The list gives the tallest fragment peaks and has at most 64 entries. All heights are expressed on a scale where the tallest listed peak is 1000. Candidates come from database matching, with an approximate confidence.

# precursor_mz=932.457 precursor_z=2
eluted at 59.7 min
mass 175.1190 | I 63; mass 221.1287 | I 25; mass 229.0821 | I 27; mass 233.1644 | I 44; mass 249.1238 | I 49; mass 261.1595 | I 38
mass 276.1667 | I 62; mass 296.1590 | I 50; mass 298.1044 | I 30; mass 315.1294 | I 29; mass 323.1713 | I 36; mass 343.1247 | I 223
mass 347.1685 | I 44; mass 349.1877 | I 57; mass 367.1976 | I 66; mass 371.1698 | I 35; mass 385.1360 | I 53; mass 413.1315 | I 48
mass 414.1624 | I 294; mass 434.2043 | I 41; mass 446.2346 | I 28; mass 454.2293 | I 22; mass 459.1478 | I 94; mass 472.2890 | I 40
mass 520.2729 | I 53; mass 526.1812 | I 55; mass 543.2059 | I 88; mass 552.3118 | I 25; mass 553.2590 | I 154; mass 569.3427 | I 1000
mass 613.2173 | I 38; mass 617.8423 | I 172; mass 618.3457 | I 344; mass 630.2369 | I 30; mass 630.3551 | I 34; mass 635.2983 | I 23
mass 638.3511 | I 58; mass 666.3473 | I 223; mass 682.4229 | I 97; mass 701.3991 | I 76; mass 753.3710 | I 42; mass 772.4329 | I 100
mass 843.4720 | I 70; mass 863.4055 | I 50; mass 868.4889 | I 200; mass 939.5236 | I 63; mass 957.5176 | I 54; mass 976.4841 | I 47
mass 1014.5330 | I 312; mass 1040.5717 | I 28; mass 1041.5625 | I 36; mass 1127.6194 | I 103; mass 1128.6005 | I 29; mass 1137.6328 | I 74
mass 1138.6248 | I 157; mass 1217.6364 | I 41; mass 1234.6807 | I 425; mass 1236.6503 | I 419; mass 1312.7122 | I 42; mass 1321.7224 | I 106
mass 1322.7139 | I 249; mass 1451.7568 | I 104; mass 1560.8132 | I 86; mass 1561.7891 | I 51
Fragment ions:
mz,ion
175.1190,y1+ +R
276.1667,y2+ +T
472.2890,y4+ +PV
569.3427,y5+ +P
682.4229,y6+ +I
868.4889,y8+ +GE
939.5236,y9+ +A
1040.5717,y10+ +T
1137.6328,y11+ +P
1234.6807,y12+ +P
617.8423,y12++
1321.7224,y13+ +S
229.0821,b2+ +[Acetyl]-AD
343.1247,b3+ +N
414.1624,b4+ +A
543.2059,b5+ +E
630.2369,b6+ +S
552.3118,y5-NH3+
526.1812,b5-NH3+
613.2173,b6-NH3+
315.1294,a3+
296.1590,PPT internal
367.1976,PPTA internal
553.2590,PPTAGE internal
Leading candidate: [Acetyl]-ADNAESPPTAGEIPPVTR
Posterior probability: 99%
Molecular formula: C79H126N22O30 | Calculated mass: 1862.9010 Da | Explained intensity: 50% | Bonds covered: 14 of 17 | From protein: Calcium-transporting ATPase (SMACR_03383, A0A8S8ZPZ8) | Position in protein: 2-19 | Organism: Sordaria macrospora

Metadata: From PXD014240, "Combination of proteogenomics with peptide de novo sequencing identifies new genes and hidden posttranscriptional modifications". The sample derives from Sordaria macrospora. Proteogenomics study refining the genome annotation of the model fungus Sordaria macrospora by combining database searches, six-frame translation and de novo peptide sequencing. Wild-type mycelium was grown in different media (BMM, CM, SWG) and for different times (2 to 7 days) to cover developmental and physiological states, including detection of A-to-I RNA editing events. Sample conditions: strain: R19027 (wild type); genotype: wild type; genome: PRJNA391581; material: mycelium; time: 7 days; medium: BMM liquid medium; method: trypsin digestion, pH 8. The digesting enzyme was trypsin.